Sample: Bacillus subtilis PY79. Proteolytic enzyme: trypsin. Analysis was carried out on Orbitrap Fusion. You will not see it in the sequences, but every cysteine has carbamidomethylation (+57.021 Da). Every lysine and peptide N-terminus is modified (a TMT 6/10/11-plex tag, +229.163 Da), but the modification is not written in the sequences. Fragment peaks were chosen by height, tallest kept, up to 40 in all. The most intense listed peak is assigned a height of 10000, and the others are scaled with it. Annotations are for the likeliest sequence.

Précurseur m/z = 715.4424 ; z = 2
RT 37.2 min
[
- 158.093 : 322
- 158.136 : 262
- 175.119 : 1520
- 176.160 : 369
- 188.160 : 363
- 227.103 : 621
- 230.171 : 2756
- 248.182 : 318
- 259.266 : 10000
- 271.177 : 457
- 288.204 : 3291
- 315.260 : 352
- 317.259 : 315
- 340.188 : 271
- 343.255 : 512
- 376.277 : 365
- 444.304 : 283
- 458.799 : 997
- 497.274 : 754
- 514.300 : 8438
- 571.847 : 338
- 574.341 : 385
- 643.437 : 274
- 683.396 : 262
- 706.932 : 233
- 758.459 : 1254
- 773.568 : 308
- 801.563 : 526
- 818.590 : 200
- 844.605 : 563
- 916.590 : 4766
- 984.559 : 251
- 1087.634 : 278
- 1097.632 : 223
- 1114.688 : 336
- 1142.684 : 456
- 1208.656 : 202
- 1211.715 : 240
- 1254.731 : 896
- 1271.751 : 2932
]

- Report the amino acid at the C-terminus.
  Arginine, i.e. R.

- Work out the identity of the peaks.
  y1 at 175.119 | y2 at 288.204 | y4 at 514.300 | y7 at 1087.634 | b1 at 343.255 | b2 at 444.304 | b3 at 801.563 | b4 at 916.590 | b4^2+ at 458.799 | b6 at 1142.684 | b6^2+ at 571.847 | y1-NH3 at 158.093 | y2-NH3 at 271.177 | y4-NH3 at 497.274 | a1 at 315.260 | a3 at 773.568 | a6 at 1114.688 | precursor-NH3^2+ at 706.932 | int(PE) at 227.103 | int(PEL) at 340.188 | int(TKD) at 574.341 | tag ion at 230.171

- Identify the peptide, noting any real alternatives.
  1. LTKDPELR [0.99]

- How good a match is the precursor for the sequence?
  We calculate m/z 715.4426, so the error is -0.3 ppm.

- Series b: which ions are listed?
  b1, b2, b3, b4 and b6.

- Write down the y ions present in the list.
  y1, y2, y4 and y7.

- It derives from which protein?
  Single-stranded DNA-binding protein A (ssbA, P37455), residues 11 to 18.